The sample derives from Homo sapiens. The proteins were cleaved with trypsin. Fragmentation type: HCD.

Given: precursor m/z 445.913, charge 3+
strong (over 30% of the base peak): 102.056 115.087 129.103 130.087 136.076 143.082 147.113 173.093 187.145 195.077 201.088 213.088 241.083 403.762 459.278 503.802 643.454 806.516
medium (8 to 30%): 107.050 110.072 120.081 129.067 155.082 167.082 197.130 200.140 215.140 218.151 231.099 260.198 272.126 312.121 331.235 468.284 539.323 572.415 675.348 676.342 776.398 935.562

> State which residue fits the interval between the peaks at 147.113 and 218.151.
It works out to 71.038, which fits alanine (A) (residue mass 71.037).

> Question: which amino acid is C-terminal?
K, lysine.

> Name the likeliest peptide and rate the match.
EEAAEYAKLLAK, near certain, 99%

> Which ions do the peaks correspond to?
y1-H2O = 129.103 | imm Y = 136.076 | y1 = 147.113 | y1-NH3 = 130.087 | y9(2+) = 503.802 | b2-H2O = 241.083 | y8-H2O(2+) = 459.278 | a1 = 102.056 | y7(2+) = 403.762 | y7 = 806.516 | y6 = 643.454 | internal AA = 143.082 | internal EA = 201.088 | internal AA-CO = 115.087 | internal EA-CO = 173.093 | y10(2+) = 539.323 | b3-H2O = 312.121 | y2 = 218.151 | a2 = 231.099 | y8(2+) = 468.284 | y3 = 331.235 | y8 = 935.562 | y2-H2O = 200.140 | y5 = 572.415 | internal EAA = 272.126

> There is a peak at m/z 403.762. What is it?
Peak at m/z 403.762, assigned y7(2+): the last 7 residues (YAKLLAK), charge 2+.

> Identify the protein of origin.
Small ribosomal subunit protein eS6 (RPS6, P62753), residues 204 to 215.